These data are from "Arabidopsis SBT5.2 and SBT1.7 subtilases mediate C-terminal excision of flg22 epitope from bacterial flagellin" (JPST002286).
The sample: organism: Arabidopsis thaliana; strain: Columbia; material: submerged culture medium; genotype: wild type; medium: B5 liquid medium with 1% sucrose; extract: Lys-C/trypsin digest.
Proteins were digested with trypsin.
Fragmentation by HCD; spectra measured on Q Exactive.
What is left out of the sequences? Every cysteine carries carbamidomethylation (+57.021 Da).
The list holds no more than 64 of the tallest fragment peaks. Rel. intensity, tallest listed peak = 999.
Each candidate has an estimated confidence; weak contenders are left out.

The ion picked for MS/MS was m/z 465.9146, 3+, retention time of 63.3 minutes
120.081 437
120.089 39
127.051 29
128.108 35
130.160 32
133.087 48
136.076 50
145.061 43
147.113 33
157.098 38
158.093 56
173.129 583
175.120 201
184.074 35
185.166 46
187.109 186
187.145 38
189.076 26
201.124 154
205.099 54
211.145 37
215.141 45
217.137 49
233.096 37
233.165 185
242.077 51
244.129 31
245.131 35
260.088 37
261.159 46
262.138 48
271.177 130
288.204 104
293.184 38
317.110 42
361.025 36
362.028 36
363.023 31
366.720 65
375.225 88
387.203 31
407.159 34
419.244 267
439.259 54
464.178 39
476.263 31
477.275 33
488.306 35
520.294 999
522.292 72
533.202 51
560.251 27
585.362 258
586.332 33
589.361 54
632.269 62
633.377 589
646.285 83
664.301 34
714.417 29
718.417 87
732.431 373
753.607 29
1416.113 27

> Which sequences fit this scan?
IFGSDGSVITMLR - 99%

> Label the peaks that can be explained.
120.08: Imm-F
127.05: internal GS-H2O
145.06: internal GS
158.09: y1-NH3
175.12: y1
187.11: internal SV
187.15: internal IT-CO
205.10: internal FG
215.14: internal IT
217.14: internal ML-CO
233.10: internal TM
233.17: a2
242.08: internal GSD-H2O
244.13: internal GSV
245.13: internal ML
260.09: internal GSD
261.16: b2
271.18: y2-NH3
288.20: y2
317.11: internal GSDG
387.20: b4-H2O
407.16: internal FGSD
419.24: y3
520.29: y4
633.38: y5
646.29: b7-H2O
664.30: b7

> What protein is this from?
PYK10-binding protein 1 (PBP1, O04314, Arabidopsis thaliana), residues 235 to 247 (not unique: other genes encoding it, 4).

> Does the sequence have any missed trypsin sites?
The peptide contains none.

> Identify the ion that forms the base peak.
That's y4 at m/z 520.294, in other words the last 4 residues (TMLR), charge 1+.

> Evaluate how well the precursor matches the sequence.
Calculation gives m/z 465.9149, hence an error of -0.6 ppm.